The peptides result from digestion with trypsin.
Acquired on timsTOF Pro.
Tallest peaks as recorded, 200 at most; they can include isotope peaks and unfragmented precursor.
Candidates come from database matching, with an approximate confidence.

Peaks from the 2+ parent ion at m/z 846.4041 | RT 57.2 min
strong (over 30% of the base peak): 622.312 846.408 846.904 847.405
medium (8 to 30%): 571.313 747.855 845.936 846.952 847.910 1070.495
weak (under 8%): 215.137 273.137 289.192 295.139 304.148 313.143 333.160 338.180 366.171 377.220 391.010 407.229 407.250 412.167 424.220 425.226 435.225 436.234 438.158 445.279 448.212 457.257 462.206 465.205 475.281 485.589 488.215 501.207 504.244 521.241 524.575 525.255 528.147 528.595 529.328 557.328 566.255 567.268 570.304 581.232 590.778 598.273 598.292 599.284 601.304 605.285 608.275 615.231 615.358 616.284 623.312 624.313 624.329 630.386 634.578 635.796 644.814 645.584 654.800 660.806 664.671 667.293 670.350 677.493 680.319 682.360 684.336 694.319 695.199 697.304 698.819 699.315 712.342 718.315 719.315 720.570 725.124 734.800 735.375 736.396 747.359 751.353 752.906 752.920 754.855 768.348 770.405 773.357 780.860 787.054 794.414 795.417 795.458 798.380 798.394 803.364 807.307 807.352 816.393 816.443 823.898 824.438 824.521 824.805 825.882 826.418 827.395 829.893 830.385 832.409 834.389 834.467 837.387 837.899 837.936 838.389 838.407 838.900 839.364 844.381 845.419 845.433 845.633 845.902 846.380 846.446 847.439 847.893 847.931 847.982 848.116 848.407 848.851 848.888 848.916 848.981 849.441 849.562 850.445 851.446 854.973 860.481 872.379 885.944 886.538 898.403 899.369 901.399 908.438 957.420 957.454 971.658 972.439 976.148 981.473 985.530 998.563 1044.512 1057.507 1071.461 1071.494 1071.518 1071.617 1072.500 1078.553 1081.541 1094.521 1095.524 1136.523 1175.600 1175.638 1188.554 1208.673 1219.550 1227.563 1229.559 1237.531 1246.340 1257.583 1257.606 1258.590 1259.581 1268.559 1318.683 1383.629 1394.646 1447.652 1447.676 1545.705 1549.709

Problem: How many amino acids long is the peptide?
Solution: A total of 15 residues.

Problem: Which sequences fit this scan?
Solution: PTVHYNMGGIPTNYK (confidence 0.99)

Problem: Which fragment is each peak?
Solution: 424.220 y_3 +NYK, 622.312 y_5 +PT, 849.441 y_8 +GGI, 425.226 y_8++, 1094.521 y_10 +NM, 1257.583 y_11 +Y, 1394.646 y_12 +H, 747.359 y_13++ +V, 598.292 b_5, 712.342 b_6 +N, 957.420 b_9 +MGG, 1070.495 b_10 +I, 1545.705 b_14, 773.357 b_14++, 605.285 y_5-NH3, 832.409 y_8-NH3, 694.319 b_6-H2O, 837.899 parent-NH3++, 846.408 parent++, 338.180 TVH internal, 623.312 y_5 M+1, 624.313 y_5 M+2, 747.855 y_13++ M+1, 838.407 parent-NH3++ M+1, 846.904 parent++ M+1, 847.405 parent++ M+2, 847.910 parent++ M+3, 850.445 y_8 M+1, 851.446 y_8 M+2, 1071.494 b_10 M+1, 1072.500 b_10 M+2, 1095.524 y_10 M+1, 1258.590 y_11 M+1

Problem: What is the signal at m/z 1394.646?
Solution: You are looking at y_12 at m/z 1394.646, which corresponds to the last 12 residues (HYNMGGIPTNYK), charge 1+.

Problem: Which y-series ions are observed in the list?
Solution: y3, y5, y8, y10, y11, y12 and y13.

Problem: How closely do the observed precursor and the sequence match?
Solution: Theory gives m/z 846.4141; the error is then -11.9 ppm.